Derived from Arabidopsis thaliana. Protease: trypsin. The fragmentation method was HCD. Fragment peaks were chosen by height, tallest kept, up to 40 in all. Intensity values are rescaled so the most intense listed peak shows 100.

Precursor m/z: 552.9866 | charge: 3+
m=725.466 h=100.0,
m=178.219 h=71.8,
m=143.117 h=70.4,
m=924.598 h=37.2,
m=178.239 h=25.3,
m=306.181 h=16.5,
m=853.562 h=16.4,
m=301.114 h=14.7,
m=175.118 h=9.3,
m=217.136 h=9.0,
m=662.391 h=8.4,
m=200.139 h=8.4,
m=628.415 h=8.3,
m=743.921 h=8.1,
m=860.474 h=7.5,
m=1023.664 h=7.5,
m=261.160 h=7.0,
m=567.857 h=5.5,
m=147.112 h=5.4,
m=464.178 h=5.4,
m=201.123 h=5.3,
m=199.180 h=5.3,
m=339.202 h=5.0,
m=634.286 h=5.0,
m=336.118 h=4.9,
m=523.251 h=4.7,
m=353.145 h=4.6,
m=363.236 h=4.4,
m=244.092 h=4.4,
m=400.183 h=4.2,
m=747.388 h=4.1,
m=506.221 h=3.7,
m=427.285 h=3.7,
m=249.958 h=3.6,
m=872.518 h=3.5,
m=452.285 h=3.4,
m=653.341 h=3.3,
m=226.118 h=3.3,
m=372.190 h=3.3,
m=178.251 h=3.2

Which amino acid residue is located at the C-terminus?
Arginine (R).

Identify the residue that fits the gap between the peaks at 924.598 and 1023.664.
Observed 99.066, residue mass 99.068, matched to valine (V).

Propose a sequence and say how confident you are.
  (+57.02)-IYGDQVAKPGAIIVR: 0.85

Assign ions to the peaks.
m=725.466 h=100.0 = y(7),
m=178.219 h=71.8 = unassigned,
m=143.117 h=70.4 = a(1),
m=924.598 h=37.2 = y(9),
m=178.239 h=25.3 = unassigned,
m=306.181 h=16.5 = a(2),
m=853.562 h=16.4 = y(8),
m=301.114 h=14.7 = int. GDQ,
m=175.118 h=9.3 = y(1),
m=217.136 h=9.0 = unassigned,
m=662.391 h=8.4 = y(13)^2,
m=200.139 h=8.4 = int. AK,
m=628.415 h=8.3 = y(6),
m=743.921 h=8.1 = y(14)^2,
m=860.474 h=7.5 = unassigned,
m=1023.664 h=7.5 = y(10),
m=261.160 h=7.0 = unassigned,
m=567.857 h=5.5 = y(11)-17^2,
m=147.112 h=5.4 = unassigned,
m=464.178 h=5.4 = int. YGDQ,
m=201.123 h=5.3 = unassigned,
m=199.180 h=5.3 = unassigned,
m=339.202 h=5.0 = int. PGAI,
m=634.286 h=5.0 = b(5),
m=336.118 h=4.9 = int. YGD,
m=523.251 h=4.7 = unassigned,
m=353.145 h=4.6 = unassigned,
m=363.236 h=4.4 = y(7)^2,
m=244.092 h=4.4 = int. DQ,
m=400.183 h=4.2 = int. GDQV,
m=747.388 h=4.1 = unassigned,
m=506.221 h=3.7 = b(4),
m=427.285 h=3.7 = y(8)^2,
m=249.958 h=3.6 = unassigned,
m=872.518 h=3.5 = unassigned,
m=452.285 h=3.4 = int. PGAII,
m=653.341 h=3.3 = unassigned,
m=226.118 h=3.3 = int. PGA,
m=372.190 h=3.3 = unassigned,
m=178.251 h=3.2 = unassigned